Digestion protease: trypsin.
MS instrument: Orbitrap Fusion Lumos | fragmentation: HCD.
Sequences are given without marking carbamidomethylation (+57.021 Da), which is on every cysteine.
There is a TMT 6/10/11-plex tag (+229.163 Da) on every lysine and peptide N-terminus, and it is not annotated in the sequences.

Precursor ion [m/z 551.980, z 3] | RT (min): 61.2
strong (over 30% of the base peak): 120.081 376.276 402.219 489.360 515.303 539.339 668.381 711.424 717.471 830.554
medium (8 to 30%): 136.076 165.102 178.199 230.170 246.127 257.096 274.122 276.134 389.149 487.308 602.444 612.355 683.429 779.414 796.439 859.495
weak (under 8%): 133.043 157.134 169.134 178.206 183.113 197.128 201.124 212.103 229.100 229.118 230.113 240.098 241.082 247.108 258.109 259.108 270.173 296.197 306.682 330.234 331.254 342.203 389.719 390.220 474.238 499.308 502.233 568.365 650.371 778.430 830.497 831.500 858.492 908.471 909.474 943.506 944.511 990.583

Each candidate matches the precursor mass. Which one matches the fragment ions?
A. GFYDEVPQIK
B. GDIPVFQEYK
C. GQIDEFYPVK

B, namely GDIPVFQEYK.

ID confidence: 99%
Fragment annotation: imm(F) at 120.08, imm(Y) at 136.08, int. PV-CO at 169.13, int. PV at 197.13, int. DI-CO at 201.12, int. DI at 229.12, int. QE-CO at 230.11, cleaved tag at 230.17, int. QE-H2O at 240.10, int. QE at 258.11, y2 2+ at 270.17, int. FQ at 276.13, y1 at 376.28, y4-H2O 2+ at 389.72, y4-H2O 2+ iso1 at 390.22, b2 at 402.22, a3 at 487.31, b3 at 515.30, y2 at 539.34, b4 at 612.36, y3-H2O at 650.37, y3 at 668.38, a5 at 683.43, b5 at 711.42, y4-H2O at 778.43, y4-NH3 at 779.41, y4 at 796.44, a6 at 830.50, b6 at 858.49, b6 iso1 at 859.50, y5 at 943.51